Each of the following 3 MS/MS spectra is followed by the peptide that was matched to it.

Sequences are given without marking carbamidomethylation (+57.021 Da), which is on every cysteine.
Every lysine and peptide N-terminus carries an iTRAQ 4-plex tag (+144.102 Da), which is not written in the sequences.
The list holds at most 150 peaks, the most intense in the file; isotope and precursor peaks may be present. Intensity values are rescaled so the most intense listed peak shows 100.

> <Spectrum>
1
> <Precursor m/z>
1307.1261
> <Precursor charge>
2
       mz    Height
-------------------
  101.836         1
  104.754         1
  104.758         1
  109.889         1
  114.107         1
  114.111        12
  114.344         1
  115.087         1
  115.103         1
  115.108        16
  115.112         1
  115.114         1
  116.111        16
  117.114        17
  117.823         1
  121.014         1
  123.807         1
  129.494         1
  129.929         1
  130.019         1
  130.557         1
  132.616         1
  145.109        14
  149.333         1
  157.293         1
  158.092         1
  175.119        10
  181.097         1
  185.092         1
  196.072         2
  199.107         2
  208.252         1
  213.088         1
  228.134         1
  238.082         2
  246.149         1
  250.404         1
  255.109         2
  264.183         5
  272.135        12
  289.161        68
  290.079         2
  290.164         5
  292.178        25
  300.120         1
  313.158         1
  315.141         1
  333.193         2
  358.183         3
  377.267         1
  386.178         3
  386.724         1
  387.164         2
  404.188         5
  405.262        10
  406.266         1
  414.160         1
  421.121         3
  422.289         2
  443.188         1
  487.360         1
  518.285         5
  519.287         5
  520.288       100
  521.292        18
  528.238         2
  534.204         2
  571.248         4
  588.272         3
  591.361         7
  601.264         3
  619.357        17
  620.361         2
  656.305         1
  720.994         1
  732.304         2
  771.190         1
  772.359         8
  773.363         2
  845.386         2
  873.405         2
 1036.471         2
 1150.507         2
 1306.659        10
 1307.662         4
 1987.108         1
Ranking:
#1 FIDVPTLCEMLNYTPSPSNDR [95%]
Precursor mass error: +0.1 ppm
Bonds covered: 11 of 20
Fragment assignments:
- 175.119: y1+ +R
- 404.188: y3+ +ND
- 588.272: y5+ +PS
- 772.359: y7+ +PS
- 873.405: y8+ +T
- 1036.471: y9+ +Y
- 1150.507: y10+ +N
- 292.178: b1+ +F
- 405.262: b2+ +I
- 520.288: b3+ +D
- 619.357: b4+ +V
- 158.092: y1-NH3+
- 272.135: y2-H2O+
- 386.178: y3-H2O+
- 387.164: y3-NH3+
- 571.248: y5-NH3+
- 264.183: a1+
- 377.267: a2+
- 591.361: a4+
- 181.097: PT-H2O internal
- 185.092: PS internal
- 199.107: PT internal
- 228.134: LN internal
- 290.079: CE internal
- 414.160: PSND internal
- 421.121: CEM internal
- 534.204: LCEM internal
- 601.264: PTLCE internal
- 732.304: PTLCEM internal
- 145.109: whole tag
- 114.107: tag reporter
- 114.111: tag reporter
- 115.103: tag reporter
- 115.108: tag reporter
- 115.112: tag reporter
- 115.114: tag reporter
- 116.111: tag reporter
- 117.114: tag reporter
- 406.266: b2+ isotope
- 521.292: b3+ isotope
- 620.361: b4+ isotope
- 773.363: y7+ isotope

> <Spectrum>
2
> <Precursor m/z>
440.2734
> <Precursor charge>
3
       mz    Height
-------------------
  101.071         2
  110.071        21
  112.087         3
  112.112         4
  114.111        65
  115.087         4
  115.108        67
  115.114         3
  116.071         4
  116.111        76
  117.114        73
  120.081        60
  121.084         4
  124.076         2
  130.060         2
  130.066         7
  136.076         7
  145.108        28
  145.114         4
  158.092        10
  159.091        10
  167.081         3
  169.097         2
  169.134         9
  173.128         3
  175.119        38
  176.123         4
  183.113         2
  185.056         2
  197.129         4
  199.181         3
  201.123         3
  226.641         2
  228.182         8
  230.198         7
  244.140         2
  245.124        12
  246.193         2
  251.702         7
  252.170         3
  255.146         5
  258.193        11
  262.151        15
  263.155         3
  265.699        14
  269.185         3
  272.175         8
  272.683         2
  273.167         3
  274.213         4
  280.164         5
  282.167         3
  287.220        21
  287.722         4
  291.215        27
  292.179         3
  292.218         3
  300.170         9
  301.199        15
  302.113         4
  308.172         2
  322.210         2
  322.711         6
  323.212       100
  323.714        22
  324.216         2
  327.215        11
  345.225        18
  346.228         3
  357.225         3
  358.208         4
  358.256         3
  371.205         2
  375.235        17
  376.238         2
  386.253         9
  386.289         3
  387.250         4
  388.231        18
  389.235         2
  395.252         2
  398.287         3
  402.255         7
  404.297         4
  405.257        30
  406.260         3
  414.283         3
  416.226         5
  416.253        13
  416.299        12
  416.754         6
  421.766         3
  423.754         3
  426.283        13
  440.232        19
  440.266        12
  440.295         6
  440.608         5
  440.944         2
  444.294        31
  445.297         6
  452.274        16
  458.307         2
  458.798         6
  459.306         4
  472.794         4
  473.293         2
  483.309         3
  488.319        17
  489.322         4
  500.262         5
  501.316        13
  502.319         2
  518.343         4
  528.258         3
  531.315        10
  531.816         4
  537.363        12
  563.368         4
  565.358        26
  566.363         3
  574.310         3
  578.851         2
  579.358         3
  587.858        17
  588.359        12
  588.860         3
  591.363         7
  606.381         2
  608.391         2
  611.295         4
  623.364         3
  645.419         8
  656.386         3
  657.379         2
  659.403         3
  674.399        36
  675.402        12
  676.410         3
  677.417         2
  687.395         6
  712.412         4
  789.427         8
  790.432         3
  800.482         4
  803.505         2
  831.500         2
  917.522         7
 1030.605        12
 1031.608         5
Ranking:
#1 LKDWLISR [99%]
Precursor mass error: -2.2 ppm
Bonds covered: 7 of 7
Fragment assignments:
- 175.119: y1+ +R
- 262.151: y2+ +S
- 375.235: y3+ +I
- 488.319: y4+ +L
- 674.399: y5+ +W
- 789.427: y6+ +D
- 531.315: y7++ +K
- 258.193: b1+ +L
- 265.699: b2++ +K
- 645.419: b3+ +D
- 323.212: b3++
- 831.500: b4+ +W
- 416.253: b4++
- 472.794: b5++ +L
- 158.092: y1-NH3+
- 244.140: y2-H2O+
- 245.124: y2-NH3+
- 357.225: y3-H2O+
- 358.208: y3-NH3+
- 656.386: y5-H2O+
- 230.198: a1+
- 803.505: a4+
- 574.310: KDW internal
- 687.395: KDWL internal
- 112.087: imm. R-NH3
- 159.091: imm. W
- 145.108: whole tag
- 114.111: tag reporter
- 115.108: tag reporter
- 115.114: tag reporter
- 116.111: tag reporter
- 117.114: tag reporter
- 176.123: y1+ isotope
- 263.155: y2+ isotope
- 323.714: b3++ isotope
- 324.216: b3++ 2nd isotope
- 376.238: y3+ isotope
- 416.754: b4++ isotope
- 473.293: b5++ isotope
- 489.322: y4+ isotope
- 531.816: y7++ isotope
- 675.402: y5+ isotope
- 676.410: y5+ 2nd isotope
- 790.432: y6+ isotope

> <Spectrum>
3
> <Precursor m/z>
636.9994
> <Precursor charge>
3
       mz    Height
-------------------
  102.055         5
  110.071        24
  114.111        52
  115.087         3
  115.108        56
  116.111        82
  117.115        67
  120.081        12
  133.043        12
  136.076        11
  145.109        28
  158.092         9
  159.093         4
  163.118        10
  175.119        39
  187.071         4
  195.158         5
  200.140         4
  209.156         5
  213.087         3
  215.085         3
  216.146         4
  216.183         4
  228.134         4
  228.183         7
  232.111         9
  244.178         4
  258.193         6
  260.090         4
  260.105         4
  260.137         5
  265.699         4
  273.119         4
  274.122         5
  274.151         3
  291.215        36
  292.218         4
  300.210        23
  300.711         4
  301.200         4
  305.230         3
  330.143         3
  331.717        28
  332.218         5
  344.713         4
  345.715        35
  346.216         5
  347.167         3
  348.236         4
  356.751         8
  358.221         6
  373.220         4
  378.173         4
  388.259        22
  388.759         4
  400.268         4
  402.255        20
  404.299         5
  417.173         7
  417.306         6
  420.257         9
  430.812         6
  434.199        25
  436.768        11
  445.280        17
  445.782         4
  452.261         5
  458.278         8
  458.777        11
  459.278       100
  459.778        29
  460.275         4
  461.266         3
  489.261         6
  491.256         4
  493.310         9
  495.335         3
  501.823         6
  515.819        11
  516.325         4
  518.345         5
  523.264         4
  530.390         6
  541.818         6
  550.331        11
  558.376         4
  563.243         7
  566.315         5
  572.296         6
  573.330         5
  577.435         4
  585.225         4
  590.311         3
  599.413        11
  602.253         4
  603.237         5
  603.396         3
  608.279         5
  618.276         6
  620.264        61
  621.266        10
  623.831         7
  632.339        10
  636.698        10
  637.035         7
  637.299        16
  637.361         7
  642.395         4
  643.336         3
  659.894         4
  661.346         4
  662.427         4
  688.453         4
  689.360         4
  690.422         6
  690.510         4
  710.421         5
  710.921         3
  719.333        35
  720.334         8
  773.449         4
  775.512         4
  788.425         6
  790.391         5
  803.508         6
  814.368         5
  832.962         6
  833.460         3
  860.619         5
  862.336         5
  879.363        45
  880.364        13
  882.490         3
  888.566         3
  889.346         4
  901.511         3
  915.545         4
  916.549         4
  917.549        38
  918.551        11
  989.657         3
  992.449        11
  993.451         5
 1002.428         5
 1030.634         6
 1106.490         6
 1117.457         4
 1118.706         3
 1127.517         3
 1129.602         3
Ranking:
#1 KLCLNICVGESGDR [99%]
Precursor mass error: -1.9 ppm
Bonds covered: 12 of 13
Fragment assignments:
- 175.119: y1+ +R
- 347.167: y3+ +GD
- 434.199: y4+ +S
- 563.243: y5+ +E
- 620.264: y6+ +G
- 719.333: y7+ +V
- 879.363: y8+ +C
- 992.449: y9+ +I
- 1106.490: y10+ +N
- 417.306: b1+ +K
- 209.156: b1++
- 530.390: b2+ +L
- 265.699: b2++
- 690.422: b3+ +C
- 345.715: b3++
- 803.508: b4+ +L
- 402.255: b4++
- 917.549: b5+ +N
- 459.278: b5++
- 1030.634: b6+ +I
- 515.819: b6++
- 158.092: y1-NH3+
- 273.119: y2-NH3+
- 330.143: y3-NH3+
- 417.173: y4-NH3+
- 602.253: y6-H2O+
- 603.237: y6-NH3+
- 862.336: y8-NH3+
- 662.427: a3+
- 775.512: a4+
- 187.071: GE internal
- 200.140: LN-CO internal
- 228.134: LN internal
- 232.111: CV-CO internal
- 260.090: SGD internal
- 260.105: CV internal
- 274.122: LC internal
- 102.055: imm. E
- 133.043: imm. C(cam)
- 145.109: whole tag
- 114.111: tag reporter
- 115.108: tag reporter
- 116.111: tag reporter
- 117.115: tag reporter
- 346.216: b3++ isotope
- 459.778: b5++ isotope
- 516.325: b6++ isotope
- 621.266: y6+ isotope
- 720.334: y7+ isotope
- 880.364: y8+ isotope
- 918.551: b5+ isotope
- 993.451: y9+ isotope

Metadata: The sample originates from Mus musculus. enzyme=trypsin. Instrument | Q Exactive.